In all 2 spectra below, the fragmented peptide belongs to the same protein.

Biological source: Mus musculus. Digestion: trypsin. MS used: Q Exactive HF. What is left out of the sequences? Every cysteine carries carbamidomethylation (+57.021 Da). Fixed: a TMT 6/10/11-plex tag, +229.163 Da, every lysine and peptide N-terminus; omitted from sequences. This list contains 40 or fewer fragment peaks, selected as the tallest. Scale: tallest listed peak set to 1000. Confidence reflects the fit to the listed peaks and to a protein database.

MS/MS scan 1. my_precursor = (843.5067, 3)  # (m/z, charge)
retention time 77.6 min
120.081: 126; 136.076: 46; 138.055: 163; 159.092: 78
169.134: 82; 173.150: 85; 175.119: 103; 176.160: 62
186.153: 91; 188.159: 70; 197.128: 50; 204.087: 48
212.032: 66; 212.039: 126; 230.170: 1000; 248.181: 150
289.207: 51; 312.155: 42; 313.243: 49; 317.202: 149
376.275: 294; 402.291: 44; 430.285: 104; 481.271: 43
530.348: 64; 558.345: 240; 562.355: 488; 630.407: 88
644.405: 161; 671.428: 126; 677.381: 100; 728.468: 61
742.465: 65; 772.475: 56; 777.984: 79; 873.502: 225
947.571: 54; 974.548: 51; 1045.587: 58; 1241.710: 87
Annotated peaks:
- y1 +K, 376.28
- y2 +W, 562.36
- y3 +D, 677.38
- y5 +PV, 873.50
- y6 +T, 974.55
- y7 +A, 1045.59
- y9 +PV, 1241.71
- b1 +S, 317.20
- b2 +L, 430.29
- b3 +Q, 558.35
- b4 +L, 671.43
- b5 +T, 772.48
- b8²⁺ +GTK, 644.41
- b10²⁺ +PV, 742.47
- b11²⁺ +A, 777.98
- a1, 289.21
- a2, 402.29
- a3, 530.35
- internal PV-CO, 169.13
- internal PV, 197.13
- internal PVD, 312.16
- immonium W, 159.09
- tag ion, 230.17
Suggested sequence: SLQLTGTKPVATPVDWK, confident

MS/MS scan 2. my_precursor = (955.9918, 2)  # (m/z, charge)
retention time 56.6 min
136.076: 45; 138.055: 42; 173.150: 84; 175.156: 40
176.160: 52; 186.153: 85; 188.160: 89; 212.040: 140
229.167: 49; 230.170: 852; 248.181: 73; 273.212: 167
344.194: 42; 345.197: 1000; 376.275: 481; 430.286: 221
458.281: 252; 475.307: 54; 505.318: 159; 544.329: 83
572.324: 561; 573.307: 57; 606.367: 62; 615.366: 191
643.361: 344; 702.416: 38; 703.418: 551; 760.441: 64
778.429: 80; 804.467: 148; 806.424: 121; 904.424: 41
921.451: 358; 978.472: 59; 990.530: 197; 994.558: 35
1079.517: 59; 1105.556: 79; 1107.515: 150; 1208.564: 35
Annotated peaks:
- y1 +K, 376.28
- y2 +E, 505.32
- y3 +T, 606.37
- y4 +P, 703.42
- y5 +T, 804.47
- y7 +GE, 990.53
- y8 +N(+0.98), 1105.56
- b1 +D, 345.20
- b2 +I, 458.28
- b3 +N, 572.32
- b4 +A, 643.36
- b5 +Y, 806.42
- b6 +N(+0.98), 921.45
- b7 +G, 978.47
- b8 +E, 1107.52
- b9 +T, 1208.56
- b6-NH3, 904.42
- a2, 430.29
- a3, 544.33
- a4, 615.37
- a5, 778.43
- a8, 1079.52
- immonium Y, 136.08
- tag ion, 230.17
Suggested sequence: DINAYN(+0.98)GETPTEK, confident

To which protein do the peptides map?
Peroxiredoxin-6 (Prdx6, O08709).

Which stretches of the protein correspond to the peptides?
DINAYNGETPTEK (85-97), SLQLTGTKPVATPVDWK (166-182).

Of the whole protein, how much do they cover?
Covered: 30 of 224 residues = 13%.